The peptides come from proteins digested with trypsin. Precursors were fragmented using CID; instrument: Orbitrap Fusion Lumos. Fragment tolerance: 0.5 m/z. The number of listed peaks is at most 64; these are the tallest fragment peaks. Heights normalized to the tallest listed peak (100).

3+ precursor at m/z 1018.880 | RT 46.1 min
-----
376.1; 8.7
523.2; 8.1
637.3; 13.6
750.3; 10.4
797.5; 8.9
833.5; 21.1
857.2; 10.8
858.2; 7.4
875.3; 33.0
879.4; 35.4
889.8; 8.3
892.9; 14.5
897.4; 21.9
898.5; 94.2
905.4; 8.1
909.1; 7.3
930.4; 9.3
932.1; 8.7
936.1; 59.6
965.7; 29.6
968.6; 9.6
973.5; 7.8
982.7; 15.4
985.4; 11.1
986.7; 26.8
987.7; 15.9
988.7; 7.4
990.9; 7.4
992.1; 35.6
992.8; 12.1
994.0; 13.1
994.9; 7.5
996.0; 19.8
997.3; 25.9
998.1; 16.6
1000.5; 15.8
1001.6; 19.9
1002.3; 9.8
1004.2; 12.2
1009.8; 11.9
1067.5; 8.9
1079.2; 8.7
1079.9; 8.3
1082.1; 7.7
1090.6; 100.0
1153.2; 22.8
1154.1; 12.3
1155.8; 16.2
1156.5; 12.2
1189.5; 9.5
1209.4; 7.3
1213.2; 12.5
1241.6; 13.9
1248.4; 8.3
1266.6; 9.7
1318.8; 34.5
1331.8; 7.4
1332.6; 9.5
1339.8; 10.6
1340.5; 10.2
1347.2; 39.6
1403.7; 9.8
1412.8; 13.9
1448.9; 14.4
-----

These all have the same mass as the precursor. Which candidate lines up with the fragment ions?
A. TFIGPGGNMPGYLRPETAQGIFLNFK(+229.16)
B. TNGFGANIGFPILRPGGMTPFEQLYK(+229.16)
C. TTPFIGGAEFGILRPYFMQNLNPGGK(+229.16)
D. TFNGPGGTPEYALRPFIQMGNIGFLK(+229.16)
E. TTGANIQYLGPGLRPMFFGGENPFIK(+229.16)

Candidate A. Matched b and y ions: 23 for A, 7 for B, 8 for C, 10 for D and 5 for E.

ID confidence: 99%
Fragment ions: {"376.1": "y1", "523.2": "y2", "637.3": "y3", "750.3": "y4", "897.4": "y5", "1067.5": "y7", "797.5": "y12(2+)", "932.1": "y14(2+)", "1090.6": "y17(2+)", "1213.2": "y19(2+)", "1241.6": "y20(2+)", "1318.8": "y22(2+)", "1347.2": "y23(2+)", "898.5": "y23(3+)", "1403.7": "y24(2+)", "936.1": "y24(3+)", "875.3": "b9", "1079.9": "b21(2+)", "1153.2": "b22(2+)", "1340.5": "b25(2+)", "879.4": "y5-18 or y22(3+)", "930.4": "b18(2+) or y24-18(3+)", "985.4": "y25(3+) or b19-18(2+)", "1266.6": "y9 or b24(2+)"}